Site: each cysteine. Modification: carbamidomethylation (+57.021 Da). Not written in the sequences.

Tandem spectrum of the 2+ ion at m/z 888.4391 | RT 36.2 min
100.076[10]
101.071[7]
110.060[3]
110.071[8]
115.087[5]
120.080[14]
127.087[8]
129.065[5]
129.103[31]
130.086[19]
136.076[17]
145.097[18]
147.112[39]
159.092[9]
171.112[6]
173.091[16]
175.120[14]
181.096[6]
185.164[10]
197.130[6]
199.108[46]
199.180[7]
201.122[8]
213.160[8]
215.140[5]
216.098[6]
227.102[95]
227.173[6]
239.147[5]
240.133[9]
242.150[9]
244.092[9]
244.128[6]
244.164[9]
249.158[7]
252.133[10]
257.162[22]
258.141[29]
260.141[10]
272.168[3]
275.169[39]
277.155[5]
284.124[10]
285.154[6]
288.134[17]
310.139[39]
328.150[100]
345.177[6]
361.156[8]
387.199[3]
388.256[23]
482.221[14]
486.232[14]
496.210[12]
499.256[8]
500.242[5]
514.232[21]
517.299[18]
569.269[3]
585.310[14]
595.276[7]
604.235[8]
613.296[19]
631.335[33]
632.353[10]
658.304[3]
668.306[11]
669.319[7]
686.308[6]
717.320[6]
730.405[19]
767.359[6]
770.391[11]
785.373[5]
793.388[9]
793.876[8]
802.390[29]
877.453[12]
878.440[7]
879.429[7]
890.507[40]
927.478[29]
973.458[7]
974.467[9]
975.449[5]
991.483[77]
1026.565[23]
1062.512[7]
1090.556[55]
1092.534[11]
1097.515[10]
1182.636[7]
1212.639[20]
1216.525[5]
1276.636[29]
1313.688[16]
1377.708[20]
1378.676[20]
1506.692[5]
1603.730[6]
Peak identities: imm. Q = 101.071; y1-H2O = 129.103; y1-NH3 = 130.086; a2 = 145.097; y1 = 147.112; imm. W = 159.092; b2 = 173.091; a3 = 242.150; b3-H2O = 252.133; y2-H2O = 257.162; y2-NH3 = 258.141; y2 = 275.169; int(TPE-H2O) = 310.139; int(TPE) = 328.150; int(TWV) = 387.199; y3 = 388.256; b5-H2O = 482.221; b5 = 500.242; y4 = 517.299; int(PETWV) = 613.296; y5 = 631.335; b6-H2O = 668.306; b6 = 686.308; y6 = 730.405; b7-H2O = 767.359; y13-CH4SO(2+) = 770.391; b7 = 785.373; y13-H2O(2+) = 793.388; y13-NH3(2+) = 793.876; y13(2+) = 802.390; y7 = 877.453; prec-H2O(2+) = 879.429; y8-NH3 = 974.467; y8 = 991.483; y9 = 1090.556; y10-CH4SO = 1212.639; y10 = 1276.636; y11-CH4SO = 1313.688; y11 = 1377.708
Potential peptides:
1) ATPETWVNM[Oxidation]VNEIQK, confident
PTMs: oxidation on M9; Calculated mass: 1774.8560 Da; Intensity explained: 55%; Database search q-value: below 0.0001

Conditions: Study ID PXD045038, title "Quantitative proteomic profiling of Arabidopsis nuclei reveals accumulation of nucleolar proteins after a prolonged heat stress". Sample from Arabidopsis thaliana. The study asks how heat stress changes the nuclear proteome of Arabidopsis seedlings. Nuclei were isolated from 15-day-old Col-0 seedlings at 22 °C, after 37 °C for 4 h or 24 h, and after 24 h recovery at 22 °C, with three biological replicates each, and analysed by label-free quantification. The sample: strain: Col-0; material: seedling nuclei; time: 15-day-old seedlings; medium: MS medium with 1% sucrose; extract: nuclear protein extract. Digestion enzyme: trypsin. Which instrument? Q Exactive Plus.